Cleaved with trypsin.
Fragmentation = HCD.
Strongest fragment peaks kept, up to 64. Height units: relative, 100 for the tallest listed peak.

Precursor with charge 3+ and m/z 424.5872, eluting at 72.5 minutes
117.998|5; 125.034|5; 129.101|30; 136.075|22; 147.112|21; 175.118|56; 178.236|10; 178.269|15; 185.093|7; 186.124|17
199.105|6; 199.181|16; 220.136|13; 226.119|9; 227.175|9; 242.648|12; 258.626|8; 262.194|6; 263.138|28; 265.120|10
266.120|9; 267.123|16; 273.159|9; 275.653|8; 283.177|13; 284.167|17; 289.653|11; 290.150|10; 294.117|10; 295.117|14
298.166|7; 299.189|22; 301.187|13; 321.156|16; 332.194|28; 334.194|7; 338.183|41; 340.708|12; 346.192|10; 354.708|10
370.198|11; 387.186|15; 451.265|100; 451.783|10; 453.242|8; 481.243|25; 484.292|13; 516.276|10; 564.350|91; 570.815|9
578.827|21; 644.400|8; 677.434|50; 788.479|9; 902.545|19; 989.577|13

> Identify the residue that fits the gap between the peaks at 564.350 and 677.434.
Between the peaks lies a gap of 113.084, matching leucine or isoleucine (L/I), for which the residue mass is 113.084.

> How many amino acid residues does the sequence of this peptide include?
11 amino acid residues.

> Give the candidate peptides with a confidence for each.
PGKSPQLLIYR
ID confidence: firm
Not ruled out: nothing close

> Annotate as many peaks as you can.
y1 +R (175.118) | y2 +Y (338.183) | y3 +I (451.265) | y4 +L (564.350) | y5 +L (677.434) | y7 +PQ (902.545) | y8 +S (989.577) | b3 +PGK (283.177) | b6^2 +SPQ (298.166) | b7^2 +L (354.708) | y2-NH3 (321.156) | b6-NH3^2 (289.653) | b7-NH3^2 (346.192) | int(SP) (185.093) | int(GK) (186.124) | int(LL-CO) (199.181) | int(PQ) (226.119) | int(LL) (227.175) | Imm-Y (136.075)

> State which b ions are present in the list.
b3, b6 and b7.

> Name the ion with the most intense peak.
mz=451.265; ion=y3; description=the last 3 residues (IYR), charge 1+